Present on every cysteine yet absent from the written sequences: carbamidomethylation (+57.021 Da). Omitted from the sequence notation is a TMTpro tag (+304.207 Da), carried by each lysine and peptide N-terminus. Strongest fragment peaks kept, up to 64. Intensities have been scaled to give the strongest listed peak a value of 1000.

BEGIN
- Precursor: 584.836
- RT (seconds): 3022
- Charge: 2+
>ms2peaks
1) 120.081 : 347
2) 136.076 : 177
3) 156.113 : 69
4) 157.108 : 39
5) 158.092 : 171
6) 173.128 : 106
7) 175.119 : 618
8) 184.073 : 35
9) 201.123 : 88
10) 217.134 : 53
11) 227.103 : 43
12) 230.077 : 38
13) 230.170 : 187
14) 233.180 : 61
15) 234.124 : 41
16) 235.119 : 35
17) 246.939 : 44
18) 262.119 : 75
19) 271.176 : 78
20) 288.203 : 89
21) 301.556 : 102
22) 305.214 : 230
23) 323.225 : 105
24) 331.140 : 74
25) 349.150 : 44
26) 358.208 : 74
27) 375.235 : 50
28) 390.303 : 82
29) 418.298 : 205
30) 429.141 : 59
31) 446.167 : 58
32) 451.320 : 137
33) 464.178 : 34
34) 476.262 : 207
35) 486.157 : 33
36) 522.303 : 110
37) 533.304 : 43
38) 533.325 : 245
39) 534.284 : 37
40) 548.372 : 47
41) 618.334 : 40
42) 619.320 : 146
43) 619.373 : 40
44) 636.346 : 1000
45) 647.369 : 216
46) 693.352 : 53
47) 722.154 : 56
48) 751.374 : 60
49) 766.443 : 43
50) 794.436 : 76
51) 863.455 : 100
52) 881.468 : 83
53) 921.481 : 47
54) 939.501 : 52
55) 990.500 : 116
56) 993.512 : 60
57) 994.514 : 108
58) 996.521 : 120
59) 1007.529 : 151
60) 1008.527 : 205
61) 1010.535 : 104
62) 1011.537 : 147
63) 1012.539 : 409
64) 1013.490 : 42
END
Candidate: LDNFSLR
ID confidence: high, 99%
Molecular formula: C46[13C]7H86N12[15N]2O15; Calculated monoisotopic mass: 1167.6573 Da; From protein: Tyrosine-protein kinase Mer (Mertk, P57097); Species: Rattus norvegicus; Precursor neutral mass: 1167.657 Da; Residues whose order the peaks leave open: none
Peak labels: y1 = 175.119, y2 = 288.203, y3 = 375.235, y4 = 522.303, y5 = 636.346, y6 = 751.374, b1 = 418.298, b2 = 533.325, b3 = 647.369, b4 = 794.436, b5 = 881.468, y1-H2O = 157.108, y1-NH3 = 158.092, y2-NH3 = 271.176, y3-NH3 = 358.208, y5-H2O = 618.334, y5-NH3 = 619.320, b5-H2O = 863.455, a1 = 390.303, a3 = 619.373, a4 = 766.443, internal-SL-CO = 173.128, internal-SL = 201.123, internal-DN = 230.077, internal-NF-CO = 234.124, internal-NF = 262.119, internal-NFS-H2O = 331.140, internal-NFS = 349.150, internal-DNFS = 464.178, imm. F = 120.081, cleaved tag = 305.214

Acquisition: The sample under study is from Rattus norvegicus. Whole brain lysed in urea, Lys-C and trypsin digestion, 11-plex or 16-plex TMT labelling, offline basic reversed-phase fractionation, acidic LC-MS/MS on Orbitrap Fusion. Sample details: material: whole brain. Enzymatic digestion was performed using trypsin. Spectra from Orbitrap Fusion, fragmentation method HCD.